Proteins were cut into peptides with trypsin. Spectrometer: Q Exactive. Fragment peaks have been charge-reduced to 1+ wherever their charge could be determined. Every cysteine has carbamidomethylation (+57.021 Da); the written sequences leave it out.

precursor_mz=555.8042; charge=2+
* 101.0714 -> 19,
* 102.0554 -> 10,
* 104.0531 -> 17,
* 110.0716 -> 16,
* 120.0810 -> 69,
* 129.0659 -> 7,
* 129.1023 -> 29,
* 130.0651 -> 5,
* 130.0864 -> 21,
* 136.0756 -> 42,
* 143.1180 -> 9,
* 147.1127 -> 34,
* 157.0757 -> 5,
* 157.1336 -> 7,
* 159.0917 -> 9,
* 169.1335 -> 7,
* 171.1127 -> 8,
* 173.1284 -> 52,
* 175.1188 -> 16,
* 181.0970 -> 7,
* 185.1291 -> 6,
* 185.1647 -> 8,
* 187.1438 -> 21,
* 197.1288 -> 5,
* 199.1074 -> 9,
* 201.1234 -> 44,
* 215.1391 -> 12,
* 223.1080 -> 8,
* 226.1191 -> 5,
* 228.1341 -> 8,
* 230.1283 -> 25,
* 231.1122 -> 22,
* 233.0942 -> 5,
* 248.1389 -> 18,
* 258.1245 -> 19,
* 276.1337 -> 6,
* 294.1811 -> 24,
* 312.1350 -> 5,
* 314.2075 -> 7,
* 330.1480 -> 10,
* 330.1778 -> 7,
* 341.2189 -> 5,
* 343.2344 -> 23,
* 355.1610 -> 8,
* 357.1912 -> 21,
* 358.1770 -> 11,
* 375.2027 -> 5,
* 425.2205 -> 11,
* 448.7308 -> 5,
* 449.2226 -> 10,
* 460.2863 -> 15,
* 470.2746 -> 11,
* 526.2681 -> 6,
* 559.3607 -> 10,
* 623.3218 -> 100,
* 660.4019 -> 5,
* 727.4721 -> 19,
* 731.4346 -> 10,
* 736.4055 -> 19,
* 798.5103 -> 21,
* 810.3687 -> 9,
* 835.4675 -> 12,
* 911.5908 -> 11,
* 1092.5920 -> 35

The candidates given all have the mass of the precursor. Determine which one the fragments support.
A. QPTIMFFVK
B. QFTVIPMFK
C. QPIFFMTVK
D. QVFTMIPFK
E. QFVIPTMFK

QFVIPTMFK, choice E.

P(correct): 99%
Ion assignments: 101.07 (a1), 104.05 (imm(M)), 120.08 (imm(F)), 129.10 (y1-H2O), 130.09 (y1-NH3), 147.11 (y1), 171.11 (internal PT-CO), 181.10 (internal PT-H2O), 199.11 (internal PT), 233.09 (internal TM), 248.14 (a2), 258.12 (b2-H2O), 276.13 (b2), 294.18 (y2), 312.14 (internal PTM-H2O), 330.15 (internal PTM), 357.19 (b3-H2O), 358.18 (b3-NH3), 375.20 (b3), 425.22 (y3), 470.27 (b4-H2O), 526.27 (y4), 623.32 (y5), 736.41 (y6), 835.47 (y7)